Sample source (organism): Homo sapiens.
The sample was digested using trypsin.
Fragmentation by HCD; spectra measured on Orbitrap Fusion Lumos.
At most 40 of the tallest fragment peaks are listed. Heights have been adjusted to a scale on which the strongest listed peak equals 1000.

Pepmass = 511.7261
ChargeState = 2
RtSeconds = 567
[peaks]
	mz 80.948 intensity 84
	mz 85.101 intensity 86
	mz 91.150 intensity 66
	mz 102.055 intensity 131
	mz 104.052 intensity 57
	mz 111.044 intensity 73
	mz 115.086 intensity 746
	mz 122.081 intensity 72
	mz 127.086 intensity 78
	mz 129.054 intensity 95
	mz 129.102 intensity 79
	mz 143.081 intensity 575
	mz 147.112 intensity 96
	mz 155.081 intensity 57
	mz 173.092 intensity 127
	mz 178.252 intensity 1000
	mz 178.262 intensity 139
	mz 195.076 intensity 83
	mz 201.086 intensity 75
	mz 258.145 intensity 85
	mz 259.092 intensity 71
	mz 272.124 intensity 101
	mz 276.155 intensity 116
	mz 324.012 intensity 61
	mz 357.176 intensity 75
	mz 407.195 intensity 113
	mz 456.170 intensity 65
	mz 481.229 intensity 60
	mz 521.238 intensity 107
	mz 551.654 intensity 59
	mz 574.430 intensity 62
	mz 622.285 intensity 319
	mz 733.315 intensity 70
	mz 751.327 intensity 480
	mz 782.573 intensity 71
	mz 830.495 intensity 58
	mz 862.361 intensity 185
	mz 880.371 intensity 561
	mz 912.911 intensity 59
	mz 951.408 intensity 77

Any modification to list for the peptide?
No, none.

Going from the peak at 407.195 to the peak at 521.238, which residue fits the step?
The spacing of 114.043 matches asparagine (N), whose residue mass is 114.043.

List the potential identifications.
AAEETNMEK
ID confidence: firm, 99%

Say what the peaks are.
102.055 is immonium E, 104.052 is immonium M, 115.086 is a2, 129.102 is y1-H2O, 143.081 is b2, 147.112 is y1, 173.092 is int. AE-CO, 201.086 is int. AE, 258.145 is y2-H2O, 259.092 is int. EE, 272.124 is b3, 276.155 is y2, 407.195 is y3, 521.238 is y4, 622.285 is y5, 733.315 is y6-H2O, 751.327 is y6, 862.361 is y7-H2O, 880.371 is y7, 951.408 is y8